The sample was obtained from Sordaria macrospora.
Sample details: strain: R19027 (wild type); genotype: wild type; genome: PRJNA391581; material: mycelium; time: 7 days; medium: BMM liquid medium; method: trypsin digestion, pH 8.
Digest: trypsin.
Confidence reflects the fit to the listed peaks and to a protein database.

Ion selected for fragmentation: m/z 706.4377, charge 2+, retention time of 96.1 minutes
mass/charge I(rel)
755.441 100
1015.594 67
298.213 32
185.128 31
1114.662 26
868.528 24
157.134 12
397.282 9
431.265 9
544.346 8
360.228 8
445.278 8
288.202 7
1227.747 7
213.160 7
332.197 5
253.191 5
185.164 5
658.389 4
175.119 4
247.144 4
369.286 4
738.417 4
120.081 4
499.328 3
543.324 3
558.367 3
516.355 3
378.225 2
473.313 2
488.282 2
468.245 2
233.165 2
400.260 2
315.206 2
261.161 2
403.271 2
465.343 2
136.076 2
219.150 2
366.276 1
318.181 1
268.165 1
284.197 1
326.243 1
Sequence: AILVFLPGIAEIR [99%]
Elemental formula: C68H114N16O16
Monoisotopic mass: 1410.8599 Da
Precursor error: +0.7 ppm
Explained intensity: 89%
Protein match: RNA helicase (SMACR_07645, A0A8S8ZWU4)
Location: 958-970
Neutral mass: 1410.861 Da
Stretches of unproven order: A1-I2, G8-I9, A10-E11
Ion assignments: 175.119 = y1 +R | 288.202 = y2 +I | 488.282 = y4 +AE | 658.389 = y6 +GI | 755.441 = y7 +P | 378.225 = y7++ | 868.528 = y8 +L | 1015.594 = y9 +F | 1114.662 = y10 +V | 1227.747 = y11 +L | 185.128 = b2 +AI | 298.213 = b3 +L | 397.282 = b4 +V | 544.346 = b5 +F | 738.417 = y7-NH3 | 157.134 = a2 | 369.286 = a4 | 516.355 = a5 | 185.164 = int. LV-CO | 213.160 = int. LV | 219.150 = int. VF-CO | 233.165 = int. FL-CO | 247.144 = int. VF | 261.161 = int. FL | 268.165 = int. LPG | 326.243 = int. ILV | 360.228 = int. LVF | 468.245 = int. PGIAE | 473.313 = int. ILVF | 120.081 = immonium F